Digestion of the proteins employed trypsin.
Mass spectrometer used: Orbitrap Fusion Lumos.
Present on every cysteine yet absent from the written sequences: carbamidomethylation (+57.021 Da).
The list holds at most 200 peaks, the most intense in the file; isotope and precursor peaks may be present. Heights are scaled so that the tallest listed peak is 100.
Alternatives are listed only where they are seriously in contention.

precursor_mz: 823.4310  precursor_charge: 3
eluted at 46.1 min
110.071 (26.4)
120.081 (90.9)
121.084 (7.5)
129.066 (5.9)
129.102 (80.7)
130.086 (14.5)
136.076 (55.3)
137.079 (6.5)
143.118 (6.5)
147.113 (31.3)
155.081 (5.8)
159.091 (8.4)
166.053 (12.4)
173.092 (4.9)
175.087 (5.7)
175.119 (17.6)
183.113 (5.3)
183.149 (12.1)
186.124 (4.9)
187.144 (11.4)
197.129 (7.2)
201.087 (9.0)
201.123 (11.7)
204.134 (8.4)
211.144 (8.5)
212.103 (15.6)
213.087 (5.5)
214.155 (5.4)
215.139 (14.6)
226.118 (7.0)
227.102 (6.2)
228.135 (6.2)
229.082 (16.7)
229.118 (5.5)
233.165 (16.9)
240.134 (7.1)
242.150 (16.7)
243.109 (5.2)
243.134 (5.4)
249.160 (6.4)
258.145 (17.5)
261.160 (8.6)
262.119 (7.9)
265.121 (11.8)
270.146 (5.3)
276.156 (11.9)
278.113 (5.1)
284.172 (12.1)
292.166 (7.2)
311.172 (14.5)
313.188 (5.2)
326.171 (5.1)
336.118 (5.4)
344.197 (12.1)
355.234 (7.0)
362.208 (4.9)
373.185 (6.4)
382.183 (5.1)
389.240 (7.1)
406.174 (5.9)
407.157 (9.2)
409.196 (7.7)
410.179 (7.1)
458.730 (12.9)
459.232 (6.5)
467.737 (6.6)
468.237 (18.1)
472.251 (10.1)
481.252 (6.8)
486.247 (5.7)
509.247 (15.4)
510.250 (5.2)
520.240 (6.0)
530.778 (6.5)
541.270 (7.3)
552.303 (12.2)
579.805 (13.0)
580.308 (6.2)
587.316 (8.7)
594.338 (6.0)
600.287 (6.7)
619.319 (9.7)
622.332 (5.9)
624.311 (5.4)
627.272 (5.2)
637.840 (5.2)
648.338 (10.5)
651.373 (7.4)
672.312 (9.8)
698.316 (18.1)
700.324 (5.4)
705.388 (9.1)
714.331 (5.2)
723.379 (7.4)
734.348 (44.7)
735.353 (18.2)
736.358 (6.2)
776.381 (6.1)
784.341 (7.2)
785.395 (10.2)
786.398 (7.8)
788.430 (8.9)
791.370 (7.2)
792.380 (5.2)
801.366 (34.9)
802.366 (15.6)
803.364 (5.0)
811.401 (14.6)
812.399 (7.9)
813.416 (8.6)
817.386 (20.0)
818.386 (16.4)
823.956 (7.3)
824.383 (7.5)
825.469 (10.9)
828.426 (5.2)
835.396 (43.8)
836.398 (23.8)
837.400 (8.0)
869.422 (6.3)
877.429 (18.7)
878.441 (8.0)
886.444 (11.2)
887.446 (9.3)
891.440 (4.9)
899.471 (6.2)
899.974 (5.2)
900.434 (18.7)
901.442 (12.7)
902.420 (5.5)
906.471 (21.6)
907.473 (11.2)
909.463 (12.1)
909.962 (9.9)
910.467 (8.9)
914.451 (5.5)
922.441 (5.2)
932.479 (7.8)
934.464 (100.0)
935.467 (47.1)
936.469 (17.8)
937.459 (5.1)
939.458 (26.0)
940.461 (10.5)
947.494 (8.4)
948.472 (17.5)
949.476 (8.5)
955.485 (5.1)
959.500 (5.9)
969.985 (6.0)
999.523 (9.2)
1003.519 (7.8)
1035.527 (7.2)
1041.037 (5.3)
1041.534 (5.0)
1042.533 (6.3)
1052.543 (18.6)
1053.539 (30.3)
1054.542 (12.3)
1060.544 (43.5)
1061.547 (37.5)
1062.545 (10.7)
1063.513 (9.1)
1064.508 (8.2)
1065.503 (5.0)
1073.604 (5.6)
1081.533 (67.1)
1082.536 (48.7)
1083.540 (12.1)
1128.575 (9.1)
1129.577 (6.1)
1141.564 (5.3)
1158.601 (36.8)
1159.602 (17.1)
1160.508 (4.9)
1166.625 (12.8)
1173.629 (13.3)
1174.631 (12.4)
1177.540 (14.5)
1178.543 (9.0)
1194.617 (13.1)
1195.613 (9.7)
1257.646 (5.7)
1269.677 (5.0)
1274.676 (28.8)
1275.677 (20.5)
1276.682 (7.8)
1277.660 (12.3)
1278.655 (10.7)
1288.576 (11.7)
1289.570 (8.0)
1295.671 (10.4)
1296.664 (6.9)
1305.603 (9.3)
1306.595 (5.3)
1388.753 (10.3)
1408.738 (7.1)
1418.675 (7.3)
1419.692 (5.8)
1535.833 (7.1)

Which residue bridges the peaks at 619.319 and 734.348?
The step is 115.029; aspartate (D) has residue mass 115.027 and matches it.

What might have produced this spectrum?
1. RSEVFDTVFITLGTNHVYIEK (confidence 99%)

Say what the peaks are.
110.071	imm(H)
120.081	imm(F)
121.084	imm(F) 13C
129.102	y1-H2O
130.086	y1-NH3
136.076	imm(Y)
137.079	imm(Y) 13C
147.113	y1
183.113	TV-H2O internal
187.144	IT-CO internal
197.129	IT-H2O internal
201.123	TV internal
215.139	IT internal
229.118	EV internal
233.165	FI-CO internal
243.134	IE internal
258.145	y2-H2O
261.160	FI internal
276.156	y2
344.197	FIT-H2O internal
362.208	FIT internal
373.185	b3
389.240	y3
409.196	b7-H2O++
410.179	GTNH internal
458.730	b8-H2O++
459.232	b8-H2O++ 13C
467.737	b8++
472.251	b4
530.778	y9++
541.270	b9++
552.303	y4
587.316	y10++
619.319	b5
637.840	y11++
648.338	b11++
651.373	y5
734.348	b6
735.353	b6 13C
736.358	b6 13C2
788.430	y6
817.386	b7-H2O
818.386	b7-H2O 13C
835.396	b7
836.398	b7 13C
837.400	b7 13C2
906.471	a8
907.473	a8 13C
909.463	b16++
909.962	b16++ 13C
910.467	b16++ 13C2
934.464	b8
935.467	b8 13C
936.469	b8 13C2
1003.519	y8
1042.533	y9-H2O
1053.539	a9
1054.542	a9 13C
1060.544	y9
1061.547	y9 13C
1062.545	y9 13C2
1063.513	b9-H2O
1064.508	b9-H2O 13C
1065.503	b9-H2O 13C2
1081.533	b9
1082.536	b9 13C
1083.540	b9 13C2
1166.625	a10
1173.629	y10
1174.631	y10 13C
1194.617	b10
1195.613	b10 13C
1257.646	y11-NH3
1274.676	y11
1275.677	y11 13C
1276.682	y11 13C2
1277.660	b11-H2O
1278.655	b11-H2O 13C
1295.671	b11
1296.664	b11 13C
1408.738	b12

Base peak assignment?
The peak at m/z 934.464 is the ion b8, which here means the first 8 residues (RSEVFDTV), charge 1+.

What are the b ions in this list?
b3, b4, b5, b6, b7, b8, b9, b10, b11, b12 and b16.